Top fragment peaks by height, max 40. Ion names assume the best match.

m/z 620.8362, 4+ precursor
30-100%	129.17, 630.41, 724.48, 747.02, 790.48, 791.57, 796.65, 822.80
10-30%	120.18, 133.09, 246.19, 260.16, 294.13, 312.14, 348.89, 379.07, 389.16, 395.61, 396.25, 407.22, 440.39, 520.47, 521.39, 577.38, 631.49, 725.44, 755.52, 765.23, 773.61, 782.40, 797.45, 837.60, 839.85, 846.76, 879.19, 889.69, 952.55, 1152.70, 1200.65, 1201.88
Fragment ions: 260.16 [y2], 630.41 [y5], 790.48 [y6], 1200.65 [y10], 765.23 [y13^2], 822.80 [y14^2], 879.19 [y15^2], 294.13 [b3], 407.22 [b4], 520.47 [b5], 577.38 [b6], 724.48 [b7], 837.60 [b8], 1152.70 [b11], 747.02 [b14^2], 796.65 [b15^2], 129.17 [a2 or y1-18], 389.16 [y3 or b4-18], 952.55 [b9 or y16^2], 120.18 [imm F], 631.49 [y5 13C], 725.44 [b7 13C], 791.57 [y6 13C]
Suggested sequence: VGHLLGFLDEAKPDVVC[Carbamidomethyl]LQELK, confident, 99%
Mods: carbamidomethylation on C17
Formula: C112H182N28O33S
Theoretical neutral mass: 2479.3145 Da
Neutral mass: 2479.316 Da
Residues the ladder does not order: V1-H3, E10-A11, P13-D14, L18-E20, L21-K22

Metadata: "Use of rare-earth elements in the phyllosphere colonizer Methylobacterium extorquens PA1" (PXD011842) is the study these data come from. The sample is from Methylorubrum extorquens PA1. Sample conditions: strain: PA1; material: bacterial cells. The digesting enzyme was trypsin. For these measurements the instrument was Orbitrap Fusion and fragmentation was done by HCD. Fragment m/z values are accurate only to about 0.5.